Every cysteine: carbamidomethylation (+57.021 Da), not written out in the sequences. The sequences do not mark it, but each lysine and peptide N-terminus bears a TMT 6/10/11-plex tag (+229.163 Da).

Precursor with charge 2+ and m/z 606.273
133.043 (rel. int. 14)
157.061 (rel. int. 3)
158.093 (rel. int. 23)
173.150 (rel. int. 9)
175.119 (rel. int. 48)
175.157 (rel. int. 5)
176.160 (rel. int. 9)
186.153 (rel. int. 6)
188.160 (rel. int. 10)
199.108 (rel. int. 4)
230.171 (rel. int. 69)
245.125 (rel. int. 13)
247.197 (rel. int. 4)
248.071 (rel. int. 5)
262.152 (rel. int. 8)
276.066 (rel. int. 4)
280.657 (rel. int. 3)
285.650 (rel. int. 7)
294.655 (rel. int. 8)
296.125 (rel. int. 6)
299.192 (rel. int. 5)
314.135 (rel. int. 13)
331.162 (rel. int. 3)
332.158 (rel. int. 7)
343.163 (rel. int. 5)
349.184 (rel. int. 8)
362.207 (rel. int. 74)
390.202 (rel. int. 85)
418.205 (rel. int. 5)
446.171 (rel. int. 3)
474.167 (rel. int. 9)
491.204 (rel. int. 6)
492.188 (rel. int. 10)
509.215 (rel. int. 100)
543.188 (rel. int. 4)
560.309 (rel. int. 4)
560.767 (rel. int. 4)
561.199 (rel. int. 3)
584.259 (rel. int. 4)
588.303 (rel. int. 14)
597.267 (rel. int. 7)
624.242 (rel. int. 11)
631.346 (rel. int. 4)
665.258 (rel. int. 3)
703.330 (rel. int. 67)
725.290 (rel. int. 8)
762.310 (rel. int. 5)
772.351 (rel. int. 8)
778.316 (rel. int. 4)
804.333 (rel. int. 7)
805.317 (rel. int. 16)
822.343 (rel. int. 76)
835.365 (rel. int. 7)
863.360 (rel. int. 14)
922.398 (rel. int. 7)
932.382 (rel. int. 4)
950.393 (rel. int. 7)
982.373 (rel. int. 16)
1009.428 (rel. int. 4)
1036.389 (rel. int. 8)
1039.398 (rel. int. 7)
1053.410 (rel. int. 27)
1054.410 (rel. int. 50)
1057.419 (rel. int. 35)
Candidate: CPTDCSSR
Assignment confidence: 99%
Formula: C43[13C]4H79N14[15N]O18S2
Calculated monoisotopic mass: 1210.5273 Da
Bond coverage: 7 of 7
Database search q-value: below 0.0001
From protein: Tenascin-R (Tnr, Q8BYI9)
Neutral mass: 1210.531 Da
Residues the ladder does not order: none
Assigned peaks:
ion	m/z
y4	509.215
b1	390.202
y7	822.343
a1	362.207
intact tag	230.171
b4	703.330
y1	175.119
y1-NH3	158.093
y7-NH3	805.317
b3	588.303
immonium C(cam)	133.043
b5	863.360
y2-NH3	245.125
int. PTD	314.135
y5	624.242
y4-NH3	492.188
int. PTDC	474.167
y2	262.152
y3	349.184
y6	725.290
a5	835.365
p-H2O++	597.267
b6	950.393
a6	922.398
y3-NH3	332.158
y7-H2O	804.333
y4-H2O	491.204
int. PTD-H2O	296.125
int. CS	248.071
int. DC	276.066
b6-H2O	932.382
a3	560.309
int. PT	199.108
int. PTDCS	561.199

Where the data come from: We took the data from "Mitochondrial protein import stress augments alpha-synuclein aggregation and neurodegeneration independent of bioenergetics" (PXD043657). Sample from Mus musculus. Sample details: material: spinal cord, Triton X-100 insoluble fraction; extract: 0.5% Triton X-100 insoluble fraction. Digestion of the proteins employed trypsin. The data come from Orbitrap Fusion Lumos.